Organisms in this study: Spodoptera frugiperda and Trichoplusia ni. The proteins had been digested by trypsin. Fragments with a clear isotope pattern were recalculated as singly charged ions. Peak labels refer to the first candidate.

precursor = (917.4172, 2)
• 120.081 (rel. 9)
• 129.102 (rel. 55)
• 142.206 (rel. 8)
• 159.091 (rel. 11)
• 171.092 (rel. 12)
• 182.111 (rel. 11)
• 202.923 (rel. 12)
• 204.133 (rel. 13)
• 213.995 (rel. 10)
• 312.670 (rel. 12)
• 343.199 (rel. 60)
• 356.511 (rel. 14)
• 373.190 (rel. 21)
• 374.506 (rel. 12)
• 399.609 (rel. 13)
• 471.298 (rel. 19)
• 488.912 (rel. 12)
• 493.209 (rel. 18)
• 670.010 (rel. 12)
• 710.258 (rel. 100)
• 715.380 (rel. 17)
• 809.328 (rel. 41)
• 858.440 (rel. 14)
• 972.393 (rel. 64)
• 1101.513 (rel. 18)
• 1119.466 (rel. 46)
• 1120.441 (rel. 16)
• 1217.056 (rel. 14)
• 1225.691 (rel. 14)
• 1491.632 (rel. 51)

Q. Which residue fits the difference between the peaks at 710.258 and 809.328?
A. Gap: 99.070 | Match: valine (V) | Residue mass: 99.068

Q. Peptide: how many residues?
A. It contains 15 residues.

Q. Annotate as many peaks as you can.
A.
204.133	y2 +GK
493.209	y4 +C[Carbamidomethyl]E
710.258	y6 +GC[Carbamidomethyl]
809.328	y7 +V
972.393	y8 +Y
1119.466	y9 +F
1491.632	y12 +PFQ
343.199	b3 +KVD
715.380	b6 +PFQ
129.102	y1-H2O
373.190	internal-PFQ
120.081	Imm-F

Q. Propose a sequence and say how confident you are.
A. KVDPFQFYVGC[Carbamidomethyl]C[Carbamidomethyl]EGK, probability 99%

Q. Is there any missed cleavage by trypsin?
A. Missed cleavages: 1; C-terminal to K1.

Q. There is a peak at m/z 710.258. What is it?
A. The ion y6 gives the peak at m/z 710.258; it corresponds to the last 6 residues (GCCEGK), charge 1+.

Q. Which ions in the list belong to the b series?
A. b3 and b6.

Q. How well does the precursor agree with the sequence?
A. -1.5 ppm, based on a calculated m/z of 917.4186.